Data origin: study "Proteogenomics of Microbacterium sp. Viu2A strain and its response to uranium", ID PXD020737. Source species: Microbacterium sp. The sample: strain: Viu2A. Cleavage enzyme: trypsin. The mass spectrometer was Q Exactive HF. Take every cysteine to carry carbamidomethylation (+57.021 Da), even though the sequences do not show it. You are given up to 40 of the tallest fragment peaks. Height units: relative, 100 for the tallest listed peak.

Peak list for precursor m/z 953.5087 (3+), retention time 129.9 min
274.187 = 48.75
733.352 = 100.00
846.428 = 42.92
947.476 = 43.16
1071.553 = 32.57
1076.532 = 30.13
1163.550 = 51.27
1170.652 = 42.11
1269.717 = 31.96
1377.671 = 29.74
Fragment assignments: 274.19: y2; 733.35: y6; 846.43: y7; 947.48: y8; 1076.53: y9; 1163.55: y10; 1377.67: y12; 1071.55: b11; 1170.65: b12; 1269.72: b13
Assignment: TSAALEKAEVAVVVLDVSETISEQDVR
How sure: fairly confident
Mods: none
Chemical formula: C122H208N32O46
Calculated monoisotopic mass: 2857.4920 Da
Cleavages seen: 10 of 26
Order not fixed by the main ion series: T1-A11, V14-L15, D16-V17, S22-D25, V26-R27